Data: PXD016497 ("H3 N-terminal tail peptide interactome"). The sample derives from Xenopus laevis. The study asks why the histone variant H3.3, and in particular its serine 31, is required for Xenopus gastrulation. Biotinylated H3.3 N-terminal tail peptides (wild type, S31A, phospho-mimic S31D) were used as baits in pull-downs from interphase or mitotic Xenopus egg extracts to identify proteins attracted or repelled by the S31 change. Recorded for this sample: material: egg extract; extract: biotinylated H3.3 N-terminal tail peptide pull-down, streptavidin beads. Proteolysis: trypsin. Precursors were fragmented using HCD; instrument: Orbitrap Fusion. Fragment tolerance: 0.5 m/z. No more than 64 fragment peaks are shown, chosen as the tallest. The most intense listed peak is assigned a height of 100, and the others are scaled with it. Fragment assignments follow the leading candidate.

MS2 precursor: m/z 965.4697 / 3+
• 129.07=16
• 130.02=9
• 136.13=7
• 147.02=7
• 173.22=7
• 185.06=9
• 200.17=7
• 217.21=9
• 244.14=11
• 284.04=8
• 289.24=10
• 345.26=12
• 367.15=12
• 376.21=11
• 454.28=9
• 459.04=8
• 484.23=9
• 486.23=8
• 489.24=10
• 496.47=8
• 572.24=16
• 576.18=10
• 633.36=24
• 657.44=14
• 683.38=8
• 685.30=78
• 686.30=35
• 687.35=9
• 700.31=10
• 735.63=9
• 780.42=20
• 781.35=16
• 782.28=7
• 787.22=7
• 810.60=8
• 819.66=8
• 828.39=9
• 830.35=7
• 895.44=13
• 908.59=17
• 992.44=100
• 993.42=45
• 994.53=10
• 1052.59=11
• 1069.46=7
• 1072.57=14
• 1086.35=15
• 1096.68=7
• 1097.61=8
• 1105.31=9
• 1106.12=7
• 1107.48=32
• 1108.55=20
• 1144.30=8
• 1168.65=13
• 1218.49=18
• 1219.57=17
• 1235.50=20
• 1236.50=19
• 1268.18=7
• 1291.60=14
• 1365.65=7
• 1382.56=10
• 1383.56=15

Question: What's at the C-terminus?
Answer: The residue is arginine (R).

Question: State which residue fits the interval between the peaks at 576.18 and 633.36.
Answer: The residue mass of glycine (G) is 57.02, which matches the gap of 57.18.

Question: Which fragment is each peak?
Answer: y3 +GGR 289.24; y4 +S 376.21; y5 +L 489.24; y6 +S 576.18; y7 +G 633.36; y8 +F 780.42; y9 +D 895.44; y10 +P 992.44; y11 +D 1107.48; y12 +Q 1235.50; y13 +F 1382.56; y20^2 1105.31; y26^2 1383.56; b2 +KA 200.17; b6 572.24; b7 +I 685.30; b10 +PWT 1069.46; b11 +V 1168.65; b15^2 830.35; y13-NH3 1365.65; y20-H2O^2 1096.68; b10-NH3 1052.59; y12-NH3 or y22^2 1218.49; b7 iso1 686.30; y10 iso1 993.42; y11 iso1 1108.55; y12 iso1 1236.50

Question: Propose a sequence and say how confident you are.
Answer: KASGDLIPWTVSEQFQDPDFGSLSGGR
Confidence: near certain, 99%

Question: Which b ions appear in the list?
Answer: b2, b6, b7, b10, b11 and b15.

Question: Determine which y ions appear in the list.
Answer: y3, y4, y5, y6, y7, y8, y9, y10, y11, y12, y13, y20 and y26.